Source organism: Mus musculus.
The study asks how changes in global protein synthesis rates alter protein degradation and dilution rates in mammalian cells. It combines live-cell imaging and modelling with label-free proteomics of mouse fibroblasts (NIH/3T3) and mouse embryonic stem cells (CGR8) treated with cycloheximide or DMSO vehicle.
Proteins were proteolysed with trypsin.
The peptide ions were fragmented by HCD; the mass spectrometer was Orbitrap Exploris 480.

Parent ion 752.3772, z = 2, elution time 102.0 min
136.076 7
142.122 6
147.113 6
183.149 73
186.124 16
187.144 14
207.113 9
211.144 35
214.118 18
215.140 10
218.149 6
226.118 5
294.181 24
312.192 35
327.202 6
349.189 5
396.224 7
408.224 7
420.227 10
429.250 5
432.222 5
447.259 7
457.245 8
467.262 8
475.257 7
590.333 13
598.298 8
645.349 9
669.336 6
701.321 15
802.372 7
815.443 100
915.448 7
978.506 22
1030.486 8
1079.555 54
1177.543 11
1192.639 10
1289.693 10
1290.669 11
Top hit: NVIFDITPGDEAGR (99%)
Molecular formula: C65H102N18O23
Explained intensity: 16%
Backbone bonds with an ion: 7 of 13
Precursor neutral mass: 1502.740 Da
Residues the ladder does not order: N1-V2, P8-D10, E11-R14
Identified fragments: a2 = 186.124, b2 = 214.118, b3 = 327.202, y4 = 432.222, b4-NH3 = 457.245, y7 = 701.321, y8 = 802.372, y9 = 915.448, y10 = 1030.486, y11 = 1177.543